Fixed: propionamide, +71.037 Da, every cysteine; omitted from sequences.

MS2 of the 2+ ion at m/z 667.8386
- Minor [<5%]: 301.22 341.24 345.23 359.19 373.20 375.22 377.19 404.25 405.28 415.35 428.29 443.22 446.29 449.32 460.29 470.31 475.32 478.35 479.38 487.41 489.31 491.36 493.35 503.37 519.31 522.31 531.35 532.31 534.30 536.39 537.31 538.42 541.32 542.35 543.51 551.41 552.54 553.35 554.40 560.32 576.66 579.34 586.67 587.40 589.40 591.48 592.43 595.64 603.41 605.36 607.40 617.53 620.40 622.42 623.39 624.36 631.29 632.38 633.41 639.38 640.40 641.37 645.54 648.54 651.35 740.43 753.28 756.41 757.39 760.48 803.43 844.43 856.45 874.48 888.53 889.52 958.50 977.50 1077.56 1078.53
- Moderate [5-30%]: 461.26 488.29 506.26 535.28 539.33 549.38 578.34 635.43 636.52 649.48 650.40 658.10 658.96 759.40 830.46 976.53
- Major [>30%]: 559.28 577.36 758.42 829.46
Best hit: SGLTFAPEAGTQR (99%)
Mods: none
Formula: C57H91N17O20
Precursor error: +0.0 ppm
Source protein: Radical SAM-superfamily protein (CD630_11580, Q18B18)
Location: 364-376
Protein's organism: Clostridioides difficile
Order not shown by the fragments: S1-L3, P7-E8, T11-R13
Explained peaks: y7 758.42 | y8 829.46 | b6-H2O 559.28 | b6 577.36 | parent-H2O(2+) 658.96 | y9 976.53 | y7+i 759.40 | b5-H2O 488.29 | b6+i 578.34 | b5 506.26 | y10(2+) 539.33 | y8+i 830.46 | a6 549.38 | y4 461.26 | b4 359.19 | y5 532.31 | y10 1077.56 | y9+i 977.50 | b6-H2O+i 560.32 | b9 874.48 | b4-H2O 341.24 | b9-H2O 856.45 | y10+i 1078.53 | b5-H2O+i 489.31 | a5 478.35 | y3 404.25

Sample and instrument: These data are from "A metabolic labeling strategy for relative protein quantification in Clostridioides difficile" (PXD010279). Material from Clostridioides difficile 630 was analysed. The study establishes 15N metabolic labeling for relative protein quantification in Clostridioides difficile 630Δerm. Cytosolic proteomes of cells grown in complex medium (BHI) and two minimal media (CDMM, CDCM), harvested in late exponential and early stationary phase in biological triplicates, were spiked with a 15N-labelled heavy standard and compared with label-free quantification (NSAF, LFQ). The sample: strain: 630Δerm; material: cells; extract: cytosolic protein fraction; medium: brain heart infusion (BHI) complex medium; time: late exponential phase; internal standard: 15N-labelled cells grown on 15N-CDCM. Proteins were subjected to digestion with trypsin. These are CID spectra acquired on LTQ Orbitrap Velos. MS2 resolution: low (0.5 m/z tolerance).